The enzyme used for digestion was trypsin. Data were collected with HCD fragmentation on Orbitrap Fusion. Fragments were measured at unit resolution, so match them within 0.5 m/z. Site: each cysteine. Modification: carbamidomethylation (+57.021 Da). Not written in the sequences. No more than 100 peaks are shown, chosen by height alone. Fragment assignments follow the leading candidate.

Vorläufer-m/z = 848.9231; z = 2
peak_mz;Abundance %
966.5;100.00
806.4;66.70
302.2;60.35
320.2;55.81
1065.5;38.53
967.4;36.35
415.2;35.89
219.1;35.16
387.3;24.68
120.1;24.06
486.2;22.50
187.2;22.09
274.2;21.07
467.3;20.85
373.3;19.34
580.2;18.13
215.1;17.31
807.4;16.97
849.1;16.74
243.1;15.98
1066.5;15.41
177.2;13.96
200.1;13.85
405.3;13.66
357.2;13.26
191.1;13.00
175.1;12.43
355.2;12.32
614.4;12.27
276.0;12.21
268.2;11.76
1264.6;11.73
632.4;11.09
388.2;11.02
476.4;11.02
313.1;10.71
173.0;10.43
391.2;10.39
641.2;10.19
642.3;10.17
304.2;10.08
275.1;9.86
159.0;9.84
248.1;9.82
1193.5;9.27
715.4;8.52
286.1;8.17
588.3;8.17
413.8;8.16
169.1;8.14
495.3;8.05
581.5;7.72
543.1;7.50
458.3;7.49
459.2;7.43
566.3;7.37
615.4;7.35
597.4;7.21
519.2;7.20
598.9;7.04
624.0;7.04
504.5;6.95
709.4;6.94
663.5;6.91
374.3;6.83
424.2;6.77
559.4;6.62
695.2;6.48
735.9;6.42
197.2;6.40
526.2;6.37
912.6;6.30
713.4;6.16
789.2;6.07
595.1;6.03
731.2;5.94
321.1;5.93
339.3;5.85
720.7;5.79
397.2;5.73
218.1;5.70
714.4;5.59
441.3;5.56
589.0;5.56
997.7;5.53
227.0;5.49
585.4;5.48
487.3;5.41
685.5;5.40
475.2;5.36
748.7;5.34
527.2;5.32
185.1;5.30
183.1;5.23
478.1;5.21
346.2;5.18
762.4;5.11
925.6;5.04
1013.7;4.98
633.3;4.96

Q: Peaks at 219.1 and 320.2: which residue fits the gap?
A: Measured gap 101.1 versus residue mass 101.0: a match to threonine (T).

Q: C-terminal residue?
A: R (arginine).

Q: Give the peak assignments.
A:
175.1,y1
304.2,y2
467.3,y3
580.2,y4
709.4,y5
806.4,y6
966.5,y7
1065.5,y8
1193.5,y9
597.4,y9++
1264.6,y10
219.1,b2
320.2,b3
632.4,b6
286.1,y2-H2O
302.2,b3-H2O
415.2,b4-H2O
486.2,b5-H2O
614.4,b6-H2O
713.4,b7-H2O
191.1,a2
405.3,a4
476.4,a5
633.3,b6 isotope
807.4,y6 isotope
967.4,y7 isotope
1066.5,y8 isotope

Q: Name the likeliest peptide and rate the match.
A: {"FATIAQVCPELYER": "99%"}

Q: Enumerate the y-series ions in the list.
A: y1, y2, y3, y4, y5, y6, y7, y8, y9 and y10.

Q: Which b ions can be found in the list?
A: b2, b3 and b6.

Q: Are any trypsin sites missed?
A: Missed sites: 0.